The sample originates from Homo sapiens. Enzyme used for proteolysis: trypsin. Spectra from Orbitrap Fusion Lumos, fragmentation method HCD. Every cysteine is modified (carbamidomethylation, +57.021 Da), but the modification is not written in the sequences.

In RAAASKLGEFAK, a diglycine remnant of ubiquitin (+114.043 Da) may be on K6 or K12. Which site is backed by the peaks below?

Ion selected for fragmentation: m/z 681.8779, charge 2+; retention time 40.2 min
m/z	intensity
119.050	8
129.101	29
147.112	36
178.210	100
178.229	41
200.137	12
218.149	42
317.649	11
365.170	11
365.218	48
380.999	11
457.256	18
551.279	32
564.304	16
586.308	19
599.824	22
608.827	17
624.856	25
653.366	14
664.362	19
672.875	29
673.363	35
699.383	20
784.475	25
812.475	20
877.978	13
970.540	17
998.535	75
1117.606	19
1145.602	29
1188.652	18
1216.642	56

Take y3 at 365.218, b9 at 998.535 and b11 at 1216.642: this evidence fits K6 and not K12. Modified at K6: RAAASK[+114.0429]LGEFAK.

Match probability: 0.99
Marked peaks:
- 129.101: y1-H2O
- 147.112: y1
- 200.137: y2-H2O
- 218.149: y2
- 365.218: y3
- 457.256: b5
- 551.279: y5
- 564.304: b10-H2O++
- 599.824: b11-H2O++
- 608.827: b11++
- 664.362: y6
- 672.875: precursor-H2O++
- 673.363: precursor-NH3++
- 699.383: b6
- 784.475: a7
- 812.475: b7
- 970.540: a9
- 998.535: b9
- 1117.606: y10-H2O
- 1145.602: b10
- 1188.652: a11
- 1216.642: b11